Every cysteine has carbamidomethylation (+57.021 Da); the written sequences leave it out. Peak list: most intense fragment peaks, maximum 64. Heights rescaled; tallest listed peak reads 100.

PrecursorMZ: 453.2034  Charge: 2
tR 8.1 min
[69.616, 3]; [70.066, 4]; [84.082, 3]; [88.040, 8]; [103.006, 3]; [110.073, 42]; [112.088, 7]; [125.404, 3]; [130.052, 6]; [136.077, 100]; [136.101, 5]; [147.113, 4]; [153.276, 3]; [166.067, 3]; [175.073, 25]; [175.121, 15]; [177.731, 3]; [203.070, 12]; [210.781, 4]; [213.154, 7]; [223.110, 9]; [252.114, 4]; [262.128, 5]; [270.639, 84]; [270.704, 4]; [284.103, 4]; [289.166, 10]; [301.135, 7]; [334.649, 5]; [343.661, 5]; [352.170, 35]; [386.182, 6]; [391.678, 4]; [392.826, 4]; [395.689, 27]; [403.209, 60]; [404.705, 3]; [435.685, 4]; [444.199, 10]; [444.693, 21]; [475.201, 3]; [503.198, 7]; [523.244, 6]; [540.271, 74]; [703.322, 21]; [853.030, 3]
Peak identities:
* 175.121 = y1 +R
* 289.166 = y3 +GG
* 403.209 = y5 +GG
* 540.271 = y6 +H
* 270.639 = y6²⁺
* 703.322 = y7 +Y
* 352.170 = y7²⁺
* 203.070 = b2 +SD
* 503.198 = b4 +YH
* 386.182 = y5-NH3
* 523.244 = y6-NH3
* 262.128 = y6-NH3²⁺
* 343.661 = y7-NH3²⁺
* 175.073 = a2
* 475.201 = a4
* 444.199 = prec-H2O²⁺
* 444.693 = prec-NH3²⁺
* 252.114 = internal-HGG
* 301.135 = internal-YH
* 88.040 = imm(D)
* 110.073 = imm(H)
* 112.088 = imm(R-NH3)
* 136.077 = imm(Y)
Best match: SDYHGGGGR, favoured

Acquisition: Origin (species): Homo sapiens. Human proximal tubular HK-2 cells were exposed to sodium oxalate (with sodium selenite also studied) to investigate oxalate-induced injury and ferroptosis by label-free proteomics. These runs hold untreated HK-2 cells and sodium oxalate-treated cells, three replicates each. The enzyme used for digestion was trypsin. The instrument was Q Exactive, and the fragmentation method was HCD.